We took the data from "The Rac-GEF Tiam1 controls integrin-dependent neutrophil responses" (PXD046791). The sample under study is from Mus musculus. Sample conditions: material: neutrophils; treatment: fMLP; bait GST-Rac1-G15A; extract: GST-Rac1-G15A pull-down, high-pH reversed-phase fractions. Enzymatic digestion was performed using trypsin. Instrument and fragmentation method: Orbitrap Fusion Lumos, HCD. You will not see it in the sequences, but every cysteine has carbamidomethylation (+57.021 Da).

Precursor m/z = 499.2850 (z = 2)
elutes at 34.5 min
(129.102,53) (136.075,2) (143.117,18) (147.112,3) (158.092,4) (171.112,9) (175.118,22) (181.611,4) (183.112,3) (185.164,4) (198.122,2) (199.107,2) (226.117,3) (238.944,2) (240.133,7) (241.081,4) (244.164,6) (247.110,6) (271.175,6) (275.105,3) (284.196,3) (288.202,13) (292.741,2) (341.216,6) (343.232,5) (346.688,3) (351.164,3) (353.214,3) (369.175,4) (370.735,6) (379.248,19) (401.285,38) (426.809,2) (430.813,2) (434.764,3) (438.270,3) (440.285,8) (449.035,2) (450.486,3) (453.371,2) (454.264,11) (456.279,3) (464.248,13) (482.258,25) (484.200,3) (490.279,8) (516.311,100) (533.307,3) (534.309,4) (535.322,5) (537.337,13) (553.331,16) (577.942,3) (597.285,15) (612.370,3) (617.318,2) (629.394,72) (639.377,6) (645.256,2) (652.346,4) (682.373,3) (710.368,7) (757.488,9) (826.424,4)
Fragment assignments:
175.12,y1 +R
288.20,y2 +L
401.29,y3 +L
629.39,y5 +DI
240.13,b3 +PAA
369.18,b4 +E
484.20,b5 +D
597.29,b6 +I
710.37,b7 +L
158.09,y1-17
271.18,y2-17
612.37,y5-17
351.16,b4-18
682.37,a7
490.28,prec-18^2
Sequence: PAAEDILLR 80%; else (pyro)-QIEKDLLR 15%
Measured neutral mass: 996.555 Da